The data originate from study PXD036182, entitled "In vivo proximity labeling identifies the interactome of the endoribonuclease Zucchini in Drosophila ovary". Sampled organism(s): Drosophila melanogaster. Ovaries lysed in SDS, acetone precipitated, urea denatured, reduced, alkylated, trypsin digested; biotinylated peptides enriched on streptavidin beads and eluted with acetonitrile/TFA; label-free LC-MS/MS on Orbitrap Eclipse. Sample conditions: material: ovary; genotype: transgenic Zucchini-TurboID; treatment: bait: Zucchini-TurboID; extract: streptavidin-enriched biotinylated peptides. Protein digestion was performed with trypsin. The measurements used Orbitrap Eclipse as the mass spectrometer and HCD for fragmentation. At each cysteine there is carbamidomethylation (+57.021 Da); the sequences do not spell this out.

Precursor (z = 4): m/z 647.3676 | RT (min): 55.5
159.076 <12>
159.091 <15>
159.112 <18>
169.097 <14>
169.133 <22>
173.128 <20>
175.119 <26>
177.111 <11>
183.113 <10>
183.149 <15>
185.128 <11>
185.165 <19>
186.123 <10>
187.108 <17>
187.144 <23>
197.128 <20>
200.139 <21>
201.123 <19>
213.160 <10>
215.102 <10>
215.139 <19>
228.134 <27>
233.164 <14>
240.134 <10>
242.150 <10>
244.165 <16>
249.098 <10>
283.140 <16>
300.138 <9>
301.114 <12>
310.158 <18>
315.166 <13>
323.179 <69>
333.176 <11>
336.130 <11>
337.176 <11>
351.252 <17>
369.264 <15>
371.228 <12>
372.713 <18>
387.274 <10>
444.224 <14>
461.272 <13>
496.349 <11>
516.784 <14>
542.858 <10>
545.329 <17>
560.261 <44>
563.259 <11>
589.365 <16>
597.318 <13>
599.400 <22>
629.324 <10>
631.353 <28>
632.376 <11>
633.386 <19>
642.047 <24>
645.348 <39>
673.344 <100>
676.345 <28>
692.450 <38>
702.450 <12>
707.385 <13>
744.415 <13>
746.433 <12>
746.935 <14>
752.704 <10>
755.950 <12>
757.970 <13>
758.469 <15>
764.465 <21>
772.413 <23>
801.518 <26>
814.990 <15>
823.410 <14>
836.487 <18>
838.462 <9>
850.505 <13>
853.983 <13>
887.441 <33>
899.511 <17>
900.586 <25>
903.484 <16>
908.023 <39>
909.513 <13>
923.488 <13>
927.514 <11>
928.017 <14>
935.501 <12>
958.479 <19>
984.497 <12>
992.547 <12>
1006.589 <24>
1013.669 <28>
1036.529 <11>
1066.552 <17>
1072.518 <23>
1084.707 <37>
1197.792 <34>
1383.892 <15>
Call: SVRGCIVDANMSVLALVVLKKGEK 99%
Modified residues: only the fixed ones; Formula: C112H200N32O33S2; Share of listed intensity explained: 45%; Bond coverage: 17 of 23; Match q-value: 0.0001
Marked peaks: 159.112 -> a2 | 169.097 -> b2-H2O | 187.108 -> b2 | 197.128 -> y5^3 | 301.114 -> internal DAN | 315.166 -> y3-H2O | 333.176 -> y3 | 337.176 -> b6^2 | 371.228 -> internal SVLA | 444.224 -> b8^2 | 461.272 -> y4 | 542.858 -> y10^2 | 560.261 -> b5 | 589.365 -> y5 | 599.400 -> y11^2 | 645.348 -> a6 | 673.344 -> b6 | 692.450 -> y13^2 | 702.450 -> y6 | 744.415 -> a7 | 757.970 -> y14^2 | 758.469 -> y14^2+i | 772.413 -> b7 | 801.518 -> y7 | 814.990 -> y15^2 | 850.505 -> y16^2 | 887.441 -> b8 | 899.511 -> y17-NH3^2 | 900.586 -> y8 | 908.023 -> y17^2 | 958.479 -> b9 | 1013.669 -> y9 | 1072.518 -> b10 | 1084.707 -> y10 | 1197.792 -> y11 | 1383.892 -> y13